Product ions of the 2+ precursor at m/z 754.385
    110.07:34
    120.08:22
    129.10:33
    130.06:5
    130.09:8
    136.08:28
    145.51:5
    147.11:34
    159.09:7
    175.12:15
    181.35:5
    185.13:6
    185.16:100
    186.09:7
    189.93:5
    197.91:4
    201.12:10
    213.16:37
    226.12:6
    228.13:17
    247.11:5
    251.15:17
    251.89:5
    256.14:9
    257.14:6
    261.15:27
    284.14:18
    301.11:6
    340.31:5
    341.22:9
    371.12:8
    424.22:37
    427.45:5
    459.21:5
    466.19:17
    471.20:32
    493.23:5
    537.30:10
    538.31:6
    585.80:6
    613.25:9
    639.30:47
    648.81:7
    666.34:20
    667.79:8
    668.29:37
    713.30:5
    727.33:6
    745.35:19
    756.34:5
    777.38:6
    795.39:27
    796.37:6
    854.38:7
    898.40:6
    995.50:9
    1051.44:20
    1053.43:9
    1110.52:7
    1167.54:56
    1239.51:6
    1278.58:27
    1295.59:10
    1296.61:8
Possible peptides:
  IVQGDSLEEIYNK | 0.99
Modifications: none | Formula: C66H106N16O24 | Theoretical neutral mass: 1506.7566 Da | Explained intensity: 57% | Bonds covered: 10 of 12 | Order not shown by the fragments: I1-V2, S6-L7
Fragment assignments: 129.10 y1-H2O+ | 130.09 y1-NH3+ | 136.08 Y immonium | 147.11 y1+ | 185.16 a2+ | 186.09 internal QG | 201.12 internal SL | 213.16 b2+ | 228.13 internal VQ | 261.15 y2+ | 301.11 internal QGD | 341.22 b3+ | 424.22 y3+ | 459.21 internal SLEE | 537.30 y4+ | 639.30 y11-H2O++ | 666.34 y5+ | 777.38 y6-H2O+ | 795.39 y6+ | 995.50 y8+ | 1110.52 y9+ | 1167.54 y10+ | 1278.58 y11-NH3+

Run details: The material is from Homo sapiens. Experimental condition: strain: K562; treatment: none (nuclear proteome); extract: nuclear extract, FASP digest; method: label-free, SAX fractionation; fraction: SAX pH 5. Fragment ions were generated by HCD.